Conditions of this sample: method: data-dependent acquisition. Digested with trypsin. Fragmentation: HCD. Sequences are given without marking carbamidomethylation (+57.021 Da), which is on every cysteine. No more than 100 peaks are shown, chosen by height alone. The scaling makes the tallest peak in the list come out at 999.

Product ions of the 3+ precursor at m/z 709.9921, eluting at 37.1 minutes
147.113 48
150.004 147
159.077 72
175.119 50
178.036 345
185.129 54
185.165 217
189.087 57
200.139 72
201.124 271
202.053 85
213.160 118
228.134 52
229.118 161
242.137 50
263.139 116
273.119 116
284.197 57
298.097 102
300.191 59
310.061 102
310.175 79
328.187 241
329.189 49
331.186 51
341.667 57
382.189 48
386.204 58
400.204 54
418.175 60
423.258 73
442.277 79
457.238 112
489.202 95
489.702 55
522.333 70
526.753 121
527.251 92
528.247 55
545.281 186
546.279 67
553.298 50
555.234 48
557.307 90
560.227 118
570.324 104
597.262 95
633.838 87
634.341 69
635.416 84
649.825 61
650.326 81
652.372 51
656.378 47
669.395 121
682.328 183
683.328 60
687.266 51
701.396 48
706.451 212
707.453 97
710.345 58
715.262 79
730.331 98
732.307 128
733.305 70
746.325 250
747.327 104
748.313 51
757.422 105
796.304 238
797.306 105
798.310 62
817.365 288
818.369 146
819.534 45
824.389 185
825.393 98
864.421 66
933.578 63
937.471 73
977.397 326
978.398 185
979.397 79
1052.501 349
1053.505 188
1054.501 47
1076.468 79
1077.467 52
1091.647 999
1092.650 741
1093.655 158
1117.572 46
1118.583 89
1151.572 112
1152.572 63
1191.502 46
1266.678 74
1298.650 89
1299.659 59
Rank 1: STVGHDLNLDVCSK(+42.01)CHPF, probability 99%
Calculated monoisotopic mass: 2126.9514 Da
Mass error: +1.5 ppm
Share of listed intensity explained: 31%
Backbone bonds with an ion: 11 of 17
Residues the ladder does not order: S1-T2, V3-D6, L7-N8, P17-F18
Peaks accounted for:
189.087	b2
263.139	y2
328.187	int. LDV
329.189	int. LDV isotope
382.189	y3-H2O
400.204	y3
418.175	int. CSK(+42.01)
489.202	y7++
489.702	y7++ isotope
526.753	b10++
527.251	b10++ isotope
555.234	int. SK(+42.01)CH
560.227	y4
597.262	b6
730.331	y5
817.365	y6
818.369	y6 isotope
824.389	b8
825.393	b8 isotope
937.471	b9
977.397	y7
978.398	y7 isotope
979.397	y7 2nd isotope
1052.501	b10
1053.505	b10 isotope
1054.501	b10 2nd isotope
1076.468	y8
1077.467	y8 isotope
1151.572	b11
1152.572	b11 isotope
1191.502	y9